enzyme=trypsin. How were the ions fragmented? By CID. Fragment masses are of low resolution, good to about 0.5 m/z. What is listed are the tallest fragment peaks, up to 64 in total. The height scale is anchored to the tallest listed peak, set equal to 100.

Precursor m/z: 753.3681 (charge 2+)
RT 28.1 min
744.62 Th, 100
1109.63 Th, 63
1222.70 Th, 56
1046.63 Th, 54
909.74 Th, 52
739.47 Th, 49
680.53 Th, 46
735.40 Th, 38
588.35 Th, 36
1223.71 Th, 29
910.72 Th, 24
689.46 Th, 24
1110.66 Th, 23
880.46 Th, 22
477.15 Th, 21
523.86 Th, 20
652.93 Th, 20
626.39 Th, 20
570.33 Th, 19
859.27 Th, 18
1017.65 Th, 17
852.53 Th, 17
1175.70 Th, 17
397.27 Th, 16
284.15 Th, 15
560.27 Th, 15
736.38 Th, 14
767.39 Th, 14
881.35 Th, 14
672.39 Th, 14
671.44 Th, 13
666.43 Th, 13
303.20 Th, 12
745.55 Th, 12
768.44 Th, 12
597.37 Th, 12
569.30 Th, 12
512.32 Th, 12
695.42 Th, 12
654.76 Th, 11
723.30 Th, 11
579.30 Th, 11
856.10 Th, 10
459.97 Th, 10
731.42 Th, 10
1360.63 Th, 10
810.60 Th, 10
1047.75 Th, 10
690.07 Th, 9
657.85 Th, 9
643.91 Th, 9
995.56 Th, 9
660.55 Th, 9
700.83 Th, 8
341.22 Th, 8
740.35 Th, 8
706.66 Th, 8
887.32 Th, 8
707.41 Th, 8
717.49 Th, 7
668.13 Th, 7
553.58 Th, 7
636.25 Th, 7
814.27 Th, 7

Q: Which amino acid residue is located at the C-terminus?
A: Lysine [K].

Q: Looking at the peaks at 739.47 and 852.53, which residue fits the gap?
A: The gap equals 113.06 and corresponds to leucine or isoleucine (L/I), which has a residue mass of 113.08.

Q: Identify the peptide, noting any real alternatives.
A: SNEEHGLINDIHK
Match confidence: secure

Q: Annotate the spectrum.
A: y2 (284.15), a3 (303.20), y3 (397.27), y4 (512.32), y9^2 (523.86), a5 (569.30), b5-H2O (579.30), y10^2 (588.35), b5 (597.37), y5 (626.39), b6-H2O (636.25), y11^2 (652.93), b12^2 (680.53), y6 (739.47), y6 iso1 (740.35), p-H2O^2 (744.62), b7 (767.39), y7 (852.53), b8 (880.46), b8 iso1 (881.35), y8 (909.74), y8 iso1 (910.72), y9 (1046.63), y9 iso1 (1047.75), b10 (1109.63), b10 iso1 (1110.66), y10 (1175.70), b11 (1222.70), b11 iso1 (1223.71)